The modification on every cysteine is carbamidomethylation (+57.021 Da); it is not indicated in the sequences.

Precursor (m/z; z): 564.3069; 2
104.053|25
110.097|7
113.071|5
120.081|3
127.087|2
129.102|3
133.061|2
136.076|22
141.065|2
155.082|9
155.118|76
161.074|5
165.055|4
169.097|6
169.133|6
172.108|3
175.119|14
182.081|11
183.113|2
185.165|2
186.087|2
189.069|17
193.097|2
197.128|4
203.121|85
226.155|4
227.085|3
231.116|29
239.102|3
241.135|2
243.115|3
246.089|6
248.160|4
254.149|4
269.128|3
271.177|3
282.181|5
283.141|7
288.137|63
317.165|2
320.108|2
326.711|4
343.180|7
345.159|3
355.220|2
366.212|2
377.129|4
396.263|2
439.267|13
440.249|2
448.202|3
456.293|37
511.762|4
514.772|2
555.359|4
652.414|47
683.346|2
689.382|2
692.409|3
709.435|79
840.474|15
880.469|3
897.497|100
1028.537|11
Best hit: VMGMGPVPAIR
Assignment confidence: 99%
Precursor mass error: +0.1 ppm
Explained intensity: 75%
Backbone bonds with an ion: 8 of 10
Observed mass: 1126.599 Da
Ions assigned: {"imm(M)": 104.05, "GP-CO internal": 127.09, "GP internal": 155.08, "MG-CO internal": 161.07, "PA internal": 169.10, "PV-CO internal": 169.13, "y1": 175.12, "MG internal": 189.07, "PV internal": 197.13, "a2": 203.12, "b2": 231.12, "GMG internal": 246.09, "GPV internal": 254.15, "y2-NH3": 271.18, "PAI internal": 282.18, "b3": 288.14, "MGM internal": 320.11, "y6++": 326.71, "y7++": 355.22, "MGMG internal": 377.13, "y4-NH3": 439.27, "y4": 456.29, "y10++": 514.77, "y5": 555.36, "y6": 652.41, "y7-NH3": 692.41, "y7": 709.44, "y8": 840.47, "y9-NH3": 880.47, "y9": 897.50, "y10": 1028.54}

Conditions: Digestion was done with trypsin. For these measurements the instrument was Q Exactive HF and fragmentation was done by HCD.